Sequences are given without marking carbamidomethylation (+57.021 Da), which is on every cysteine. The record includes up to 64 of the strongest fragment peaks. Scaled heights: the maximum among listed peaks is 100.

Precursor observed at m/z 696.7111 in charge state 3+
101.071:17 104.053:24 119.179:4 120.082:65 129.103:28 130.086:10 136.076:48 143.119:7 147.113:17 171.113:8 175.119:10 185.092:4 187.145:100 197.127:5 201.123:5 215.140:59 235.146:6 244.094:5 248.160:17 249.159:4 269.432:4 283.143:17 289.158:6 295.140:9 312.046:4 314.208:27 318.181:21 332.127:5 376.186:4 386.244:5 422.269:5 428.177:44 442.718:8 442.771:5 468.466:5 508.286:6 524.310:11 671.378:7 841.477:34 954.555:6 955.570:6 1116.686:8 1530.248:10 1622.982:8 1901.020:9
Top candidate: TIVYPSQDMVLGLFYLTK
Estimated probability: 90%
Molecular formula: C99H154N20O27S | Matched intensity: 79% | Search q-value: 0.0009 | From protein: DNA-directed RNA polymerase subunit beta' (rpoC, A0AAE6M8H3) | Observed mass: 2087.111 Da | Order not shown by the fragments: T1-I2, Y4-V10, G12-L13, Y15-L16
Ion assignments: imm(Q) 101.071; imm(M) 104.053; imm(F) 120.082; y(1)-H2O 129.103; y(1)-NH3 130.086; imm(Y) 136.076; int(LG-CO) 143.119; y(1) 147.113; int(LG) 171.113; int(PS) 185.092; a(2) 187.145; b(2)-H2O 197.127; b(2) 215.140; int(QD) 244.094; y(2) 248.160; b(3) 314.208; int(GLF) 318.181; int(PSQD) 428.177; y(4) 524.310; y(5) 671.378; y(7) 841.477; y(8) 954.555

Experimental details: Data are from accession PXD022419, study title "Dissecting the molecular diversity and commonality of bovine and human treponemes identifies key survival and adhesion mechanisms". Sample conditions: material: cell pellet. The protease used was trypsin. The instrument in this experiment was Q Exactive.